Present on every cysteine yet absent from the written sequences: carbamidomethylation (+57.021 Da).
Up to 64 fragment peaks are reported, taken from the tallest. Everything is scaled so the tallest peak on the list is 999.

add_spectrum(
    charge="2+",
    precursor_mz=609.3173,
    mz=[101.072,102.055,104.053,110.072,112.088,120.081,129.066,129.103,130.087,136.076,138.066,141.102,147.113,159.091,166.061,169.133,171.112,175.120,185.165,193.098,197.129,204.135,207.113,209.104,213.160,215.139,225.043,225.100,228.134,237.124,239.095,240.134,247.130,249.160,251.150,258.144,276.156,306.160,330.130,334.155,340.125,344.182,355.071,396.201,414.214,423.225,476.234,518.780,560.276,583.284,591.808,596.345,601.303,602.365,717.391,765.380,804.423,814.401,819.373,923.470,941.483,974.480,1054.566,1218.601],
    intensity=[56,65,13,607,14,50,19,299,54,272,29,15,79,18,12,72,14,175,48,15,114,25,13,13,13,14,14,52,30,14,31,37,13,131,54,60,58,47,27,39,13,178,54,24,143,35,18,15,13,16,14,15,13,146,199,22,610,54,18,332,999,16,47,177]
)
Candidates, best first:
#1 YLHSDTVNIR [0.99]
Modifications: none | Theoretical neutral mass: 1216.6200 Da | Organism: Trypanosoma brucei | Neutral mass: 1216.620 Da | Stretches of unproven order: T6-I9
Fragment ions:
110.072 imm. H
112.088 imm. R-NH3
136.076 imm. Y
175.120 y1
225.100 int. HS
228.134 int. NI
249.160 a2
251.150 int. LH
340.125 int. HSD
396.201 b3-H2O
414.214 b3
518.780 y9-H2O++
602.365 y5
717.391 y6
804.423 y7
923.470 y8-H2O
941.483 y8
1054.566 y9

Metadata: Species sampled: Trypanosoma brucei. Sample conditions: material: cells; time: bloodstream form. Digestion protease: trypsin. The instrument was Q Exactive. The peak lists were processed by MaxQuant, which moves fragments of known charge to their 1+ m/z.